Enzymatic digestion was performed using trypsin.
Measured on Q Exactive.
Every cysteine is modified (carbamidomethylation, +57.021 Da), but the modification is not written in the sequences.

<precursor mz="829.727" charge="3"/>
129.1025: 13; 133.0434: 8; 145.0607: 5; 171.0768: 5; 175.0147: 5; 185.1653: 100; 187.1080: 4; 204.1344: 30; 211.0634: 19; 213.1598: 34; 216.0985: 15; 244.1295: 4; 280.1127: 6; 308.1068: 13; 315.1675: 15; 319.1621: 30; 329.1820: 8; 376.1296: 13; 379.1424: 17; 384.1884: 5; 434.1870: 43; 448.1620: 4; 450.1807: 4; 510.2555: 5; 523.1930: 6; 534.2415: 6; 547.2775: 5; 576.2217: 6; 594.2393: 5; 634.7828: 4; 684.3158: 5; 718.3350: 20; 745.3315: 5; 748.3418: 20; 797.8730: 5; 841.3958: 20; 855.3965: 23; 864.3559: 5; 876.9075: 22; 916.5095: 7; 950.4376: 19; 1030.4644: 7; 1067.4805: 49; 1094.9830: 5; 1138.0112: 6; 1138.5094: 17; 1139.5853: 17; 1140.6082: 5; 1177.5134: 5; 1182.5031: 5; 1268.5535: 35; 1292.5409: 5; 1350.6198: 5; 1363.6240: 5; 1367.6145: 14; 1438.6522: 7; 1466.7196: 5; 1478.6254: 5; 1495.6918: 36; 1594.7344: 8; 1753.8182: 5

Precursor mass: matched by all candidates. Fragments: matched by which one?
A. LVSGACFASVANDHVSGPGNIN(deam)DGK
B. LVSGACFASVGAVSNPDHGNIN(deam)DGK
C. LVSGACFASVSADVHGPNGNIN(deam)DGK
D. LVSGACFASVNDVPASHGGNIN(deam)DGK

Result: B, LVSGACFASVGAVSNPDHGNIN(deam)DGK.

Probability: 98%
What each peak is:
mz,ion
185.1653,a2
1067.4805,y10
434.1870,y4
1495.6918,y15
1268.5535,y12
213.1598,b2
204.1344,y2
319.1621,y3
855.3965,y8
876.9075,y18^2
718.3350,y7
841.3958,y17^2
748.3418,y15^2
950.4376,y19^2
379.1424,ACF internal
216.0985,SGA internal
315.1675,VSGA internal
1367.6145,y13
129.1025,y1-18
308.1068,CF internal
376.1296,SGAC internal
1594.7344,y16
133.0434,immonium C(cam)
1030.4644,y20^2
1438.6522,y14
280.1127,CF-28 internal
1138.0112,y23^2
534.2415,y10^2
797.8730,y16^2
1478.6254,y15-17
547.2775,y5
684.3158,y13^2
145.0607,SG internal
634.7828,y12^2
244.1295,VSG internal
450.1807,ACFA internal
187.1080,y2-17